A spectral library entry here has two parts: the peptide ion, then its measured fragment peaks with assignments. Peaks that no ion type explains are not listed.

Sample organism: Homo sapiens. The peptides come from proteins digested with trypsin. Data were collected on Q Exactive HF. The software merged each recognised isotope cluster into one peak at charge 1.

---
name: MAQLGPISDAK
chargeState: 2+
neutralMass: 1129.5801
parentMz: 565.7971
peaks:
  147.113: 522  # y1
  175.091: 472  # a2
  200.140: 128  # y2-H2O
  203.085: 231  # b2
  218.151: 448  # y2
  331.144: 371  # b3
  420.210: 537  # y4
  533.296: 130  # y5
  630.345: 316  # y6
  687.368: 1000  # y7
  800.452: 259  # y8
Confidence: 0.99

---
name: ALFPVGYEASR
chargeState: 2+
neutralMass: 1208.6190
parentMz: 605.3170
peaks:
  157.134: 587  # a2
  169.133: 442  # internal PV-CO
  175.120: 342  # y1
  185.129: 455  # b2
  197.128: 187  # internal PV
  682.317: 942  # y6
  781.391: 454  # y7
  878.440: 1000  # y8
Confidence: 0.99